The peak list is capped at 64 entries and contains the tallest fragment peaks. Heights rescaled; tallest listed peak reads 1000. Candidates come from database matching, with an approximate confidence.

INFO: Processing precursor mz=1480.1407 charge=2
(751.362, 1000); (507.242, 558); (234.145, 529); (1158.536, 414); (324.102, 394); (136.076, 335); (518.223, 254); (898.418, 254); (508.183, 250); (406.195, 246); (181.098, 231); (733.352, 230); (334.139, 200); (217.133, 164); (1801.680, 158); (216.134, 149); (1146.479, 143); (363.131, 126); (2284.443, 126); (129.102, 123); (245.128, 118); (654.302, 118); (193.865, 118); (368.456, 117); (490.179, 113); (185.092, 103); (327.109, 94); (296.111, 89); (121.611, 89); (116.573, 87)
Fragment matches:
mz,ion
234.145,y2
406.195,y4
507.242,y5
654.302,y6
751.362,y7
898.418,y8
1158.536,y10
324.102,b2
129.102,y1-H2O
216.134,y2-H2O
733.352,y7-H2O
508.183,b4-H2O
296.111,a2
217.133,internal FP-CO
245.128,internal FP
363.131,internal C[+57.0215]TT
518.223,internal PFTGD
136.076,Y immonium
Putative IDs:
* YC[+57.0215]TTLQYSDASSHDTAPYFPFTGDSK (high, 90%)
Modifications: carbamidomethylation on C2
Error: +0.5 ppm
Intensity explained: 77%
Bonds covered: 8 of 25
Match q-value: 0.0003
Measured neutral mass: 2958.267 Da

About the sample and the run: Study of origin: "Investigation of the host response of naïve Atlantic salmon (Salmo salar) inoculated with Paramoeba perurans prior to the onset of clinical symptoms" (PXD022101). Derived from Salmo salar. Sample conditions: material: blood serum. The peptides come from proteins digested with trypsin. Mass spectrometer Q Exactive, fragmentation HCD.